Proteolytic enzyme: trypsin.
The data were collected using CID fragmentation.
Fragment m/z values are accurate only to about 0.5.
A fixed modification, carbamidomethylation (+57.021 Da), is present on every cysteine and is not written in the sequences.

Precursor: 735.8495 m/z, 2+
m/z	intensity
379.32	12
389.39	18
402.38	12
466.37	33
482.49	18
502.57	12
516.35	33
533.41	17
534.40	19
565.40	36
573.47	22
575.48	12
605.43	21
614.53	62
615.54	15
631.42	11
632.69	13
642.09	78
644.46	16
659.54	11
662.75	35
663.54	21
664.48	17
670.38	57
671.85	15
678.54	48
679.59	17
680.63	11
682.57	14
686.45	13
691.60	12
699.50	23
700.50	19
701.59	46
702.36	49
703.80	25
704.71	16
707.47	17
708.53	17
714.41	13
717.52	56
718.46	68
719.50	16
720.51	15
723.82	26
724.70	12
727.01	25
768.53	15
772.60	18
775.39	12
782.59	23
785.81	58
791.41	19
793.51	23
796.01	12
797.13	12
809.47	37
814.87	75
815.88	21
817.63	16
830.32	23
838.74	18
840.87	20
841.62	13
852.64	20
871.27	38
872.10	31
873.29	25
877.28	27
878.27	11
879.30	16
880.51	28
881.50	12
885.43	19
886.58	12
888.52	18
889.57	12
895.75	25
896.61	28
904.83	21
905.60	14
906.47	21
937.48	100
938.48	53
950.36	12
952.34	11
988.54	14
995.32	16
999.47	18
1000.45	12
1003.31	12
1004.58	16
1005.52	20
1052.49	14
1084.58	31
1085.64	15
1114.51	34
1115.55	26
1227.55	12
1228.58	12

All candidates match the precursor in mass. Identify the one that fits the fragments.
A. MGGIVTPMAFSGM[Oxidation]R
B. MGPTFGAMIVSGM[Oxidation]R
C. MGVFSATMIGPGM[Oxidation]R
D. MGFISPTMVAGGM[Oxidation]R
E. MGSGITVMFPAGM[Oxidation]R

Pick B, MGPTFGAMIVSGM[Oxidation]R. Per candidate, the matched b and y ions number 6 for A, 15 for B, 8 for C, 4 for D and 3 for E.

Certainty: 0.99
Interpreted peaks: 937.48 -> y9; 642.09 -> y12^2; 670.38 -> y13^2; 938.48 -> y9 iso1; 678.54 -> y6; 809.47 -> y7; 565.40 -> y5; 516.35 -> b5-H2O; 466.37 -> y4; 1084.58 -> y10; 880.51 -> y8; 727.01 -> p-H2O^2; 793.51 -> b8; 573.47 -> b6-H2O; 906.47 -> b9; 1005.52 -> b10; 534.40 -> b5; 888.52 -> b9-H2O; 679.59 -> y6 iso1; 644.46 -> b7-H2O; 1085.64 -> y10 iso1; 889.57 -> b9-H2O iso1; 881.50 -> y8 iso1; 379.32 -> y3; 775.39 -> b8-H2O